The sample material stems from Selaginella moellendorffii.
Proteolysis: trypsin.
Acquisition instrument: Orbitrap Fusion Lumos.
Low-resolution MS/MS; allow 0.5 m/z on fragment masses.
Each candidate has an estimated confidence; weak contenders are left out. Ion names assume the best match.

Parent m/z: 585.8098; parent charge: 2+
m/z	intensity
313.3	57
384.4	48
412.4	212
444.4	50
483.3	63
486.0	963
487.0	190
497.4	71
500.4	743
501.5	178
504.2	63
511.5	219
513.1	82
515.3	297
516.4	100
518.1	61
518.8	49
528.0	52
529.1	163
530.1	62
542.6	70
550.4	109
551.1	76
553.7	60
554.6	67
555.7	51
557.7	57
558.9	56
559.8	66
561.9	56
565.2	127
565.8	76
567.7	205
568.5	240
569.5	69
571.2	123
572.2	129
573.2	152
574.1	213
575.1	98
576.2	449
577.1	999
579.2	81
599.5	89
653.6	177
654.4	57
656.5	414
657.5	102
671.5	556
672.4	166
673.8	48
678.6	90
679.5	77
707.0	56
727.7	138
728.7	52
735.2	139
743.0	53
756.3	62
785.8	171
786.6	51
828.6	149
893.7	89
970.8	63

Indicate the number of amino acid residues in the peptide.
Residues: 12.

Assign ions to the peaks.
y4 at 500.4, y5 +V at 599.5, y6 +G at 656.5, y7 +A at 727.7, y8 +T at 828.6, y11^2 +AAE at 550.4, b5 at 444.4, b6 +A at 515.3, b7 +G at 572.2, b8 +V at 671.5, y4-NH3 at 483.3, b6-H2O at 497.4, b8-H2O at 653.6, precursor-H2O^2 at 577.1, y4 isotope at 501.5, b6 isotope at 516.4, b8-H2O isotope at 654.4, y6 isotope at 657.5, b8 isotope at 672.4, y7 isotope at 728.7

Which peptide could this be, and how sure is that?
AAAETAGVPIDR (confidence 99%)

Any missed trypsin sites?
No missed sites.

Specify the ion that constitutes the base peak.
That peak, m/z 577.1, is precursor-H2O^2: the whole peptide after loss of water.